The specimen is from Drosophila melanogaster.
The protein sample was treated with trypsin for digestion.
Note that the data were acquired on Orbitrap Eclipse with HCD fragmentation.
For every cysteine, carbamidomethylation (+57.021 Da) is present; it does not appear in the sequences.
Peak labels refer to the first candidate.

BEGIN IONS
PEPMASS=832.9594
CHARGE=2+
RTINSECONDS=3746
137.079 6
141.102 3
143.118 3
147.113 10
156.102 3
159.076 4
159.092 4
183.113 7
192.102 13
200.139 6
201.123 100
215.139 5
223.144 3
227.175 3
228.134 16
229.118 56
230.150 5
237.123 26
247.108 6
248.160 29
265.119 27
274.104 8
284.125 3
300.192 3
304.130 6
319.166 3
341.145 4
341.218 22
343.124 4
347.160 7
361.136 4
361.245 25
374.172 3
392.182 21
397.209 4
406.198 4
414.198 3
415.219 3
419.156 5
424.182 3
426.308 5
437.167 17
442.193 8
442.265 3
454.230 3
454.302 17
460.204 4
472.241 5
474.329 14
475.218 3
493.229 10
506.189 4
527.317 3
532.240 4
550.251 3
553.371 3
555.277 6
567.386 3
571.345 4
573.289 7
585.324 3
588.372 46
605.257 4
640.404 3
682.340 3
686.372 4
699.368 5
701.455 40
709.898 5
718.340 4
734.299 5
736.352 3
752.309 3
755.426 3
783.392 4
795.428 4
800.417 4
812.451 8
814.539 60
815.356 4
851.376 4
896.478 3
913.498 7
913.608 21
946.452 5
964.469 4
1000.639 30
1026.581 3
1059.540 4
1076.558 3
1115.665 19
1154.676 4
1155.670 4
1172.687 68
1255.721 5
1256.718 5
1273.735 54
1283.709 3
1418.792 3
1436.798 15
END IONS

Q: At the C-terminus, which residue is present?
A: K, that is, lysine.

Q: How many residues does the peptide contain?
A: Residues: 15.

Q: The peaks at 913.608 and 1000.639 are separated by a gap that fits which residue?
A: The difference is 87.031, which corresponds to serine (S), residue mass 87.032.

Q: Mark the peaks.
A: 147.113 y(1) +K | 248.160 y(2) +T | 361.245 y(3) +I | 474.329 y(4) +I | 588.372 y(5) +N | 701.455 y(6) +I | 814.539 y(7) +L | 913.608 y(8) +V | 1000.639 y(9) +S | 1115.665 y(10) +D | 1172.687 y(11) +G | 1273.735 y(12) +T | 1436.798 y(13) +Y | 229.118 b(2) +DI | 392.182 b(3) +Y | 493.229 b(4) +T | 550.251 b(5) +G | 752.309 b(7) +DS | 851.376 b(8) +V | 964.469 b(9) +L | 230.150 y(2)-H2O | 571.345 y(5)-NH3 | 1154.676 y(11)-H2O | 1155.670 y(11)-NH3 | 1255.721 y(12)-H2O | 1256.718 y(12)-NH3 | 1418.792 y(13)-H2O | 709.898 y(13)-H2O^2 | 374.172 b(3)-H2O | 475.218 b(4)-H2O | 532.240 b(5)-H2O | 734.299 b(7)-H2O | 946.452 b(9)-H2O | 1059.540 b(10)-H2O | 201.123 a(2) | 159.076 int. TG | 200.139 int. IN-CO | 215.139 int. IT | 227.175 int. LI | 228.134 int. IN | 237.123 int. YT-CO | 247.108 int. YT-H2O | 265.119 int. YT | 274.104 int. TGD | 300.192 int. SVL | 341.218 int. LIN | 361.136 int. TGDS | 415.219 int. DSVL | 437.167 int. YTGD | 442.265 int. NIIT | 454.302 int. LINI

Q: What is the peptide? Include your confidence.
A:
* DIYTGDSVLINIITK (secure)

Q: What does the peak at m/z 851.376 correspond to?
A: The peak at m/z 851.376 is assigned to b(8), which represents the first 8 residues (DIYTGDSV), charge 1+.